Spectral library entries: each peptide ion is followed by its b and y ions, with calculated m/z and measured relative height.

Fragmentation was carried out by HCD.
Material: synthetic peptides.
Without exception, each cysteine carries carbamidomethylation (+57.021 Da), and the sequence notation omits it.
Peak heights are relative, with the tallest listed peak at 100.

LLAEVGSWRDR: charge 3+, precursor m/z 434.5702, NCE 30
  175.12 [16%] <y1>
  227.18 [8%] <b2>
  388.69 [4%] <y6++>
  438.23 [20%] <y7++>
  502.75 [11%] <y8++>
  538.27 [100%] <y9++>
  594.81 [34%] <y10++>
  776.38 [2%] <y6>

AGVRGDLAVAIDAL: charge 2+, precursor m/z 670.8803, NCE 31
  132.10 [9%] <y1>
  203.14 [15%] <y2>
  228.13 [9%] <b3>
  318.17 [8%] <y3>
  370.71 [14%] <b8++>
  420.24 [45%] <b9++>
  431.25 [4%] <y4>
  455.76 [43%] <b10++>
  512.30 [7%] <b11++>
  556.28 [5%] <b6>
  569.81 [8%] <b12++>
  669.37 [9%] <b7>
  740.40 [66%] <b8>
  839.47 [80%] <b9>
  910.51 [100%] <b10>
  1023.59 [20%] <b11>
  1113.63 [4%] <y11>
  1138.62 [17%] <b12>
  1209.66 [3%] <b13>

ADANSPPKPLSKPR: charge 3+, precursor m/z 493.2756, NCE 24
  187.07 [27%] <b2>
  258.11 [10%] <b3>
  272.17 [2%] <y2>
  349.22 [10%] <y6++>
  372.15 [7%] <b4>
  413.27 [2%] <y7++>
  459.18 [10%] <b5>
  461.80 [8%] <y8++>
  510.32 [100%] <y9++>
  553.84 [59%] <y10++>
  600.38 [2%] <y5>
  610.86 [45%] <y11++>
  646.38 [78%] <y12++>
  697.44 [12%] <y6>
  703.89 [32%] <y13++>
  922.58 [2%] <y8>